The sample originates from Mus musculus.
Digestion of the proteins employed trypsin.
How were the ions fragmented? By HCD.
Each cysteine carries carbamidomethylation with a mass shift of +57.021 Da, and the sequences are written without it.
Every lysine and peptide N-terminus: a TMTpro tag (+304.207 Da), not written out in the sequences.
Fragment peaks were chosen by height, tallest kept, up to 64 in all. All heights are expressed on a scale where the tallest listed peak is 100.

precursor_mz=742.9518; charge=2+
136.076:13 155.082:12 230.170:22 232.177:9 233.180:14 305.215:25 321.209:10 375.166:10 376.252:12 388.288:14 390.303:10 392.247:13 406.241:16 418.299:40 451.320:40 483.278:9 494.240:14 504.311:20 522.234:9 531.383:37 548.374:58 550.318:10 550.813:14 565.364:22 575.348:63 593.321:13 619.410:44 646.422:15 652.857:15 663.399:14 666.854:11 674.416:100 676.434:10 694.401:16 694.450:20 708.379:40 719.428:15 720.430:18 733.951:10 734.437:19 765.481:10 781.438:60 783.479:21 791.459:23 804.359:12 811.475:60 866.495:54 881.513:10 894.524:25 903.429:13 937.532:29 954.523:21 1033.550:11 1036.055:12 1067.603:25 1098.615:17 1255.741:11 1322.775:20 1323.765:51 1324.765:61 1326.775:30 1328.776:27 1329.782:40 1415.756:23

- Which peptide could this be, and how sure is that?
  LLYGDAPK - 99%

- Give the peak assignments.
  548.374 y2, 866.495 b5, 619.410 y3, 418.299 b1, 451.320 y1, 531.383 b2, 937.532 b6, 305.215 cleaved tag, 1067.603 y7, 791.459 y5, 954.523 y6, 694.450 b3, 734.437 y4, 136.076 Imm-Y, 676.434 b3-H2O, 733.951 precursor-H2O++, 390.303 a1

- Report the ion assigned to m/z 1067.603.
  At m/z 1067.603 the ion is y7, which denotes the last 7 residues (LYGDAPK), charge 1+.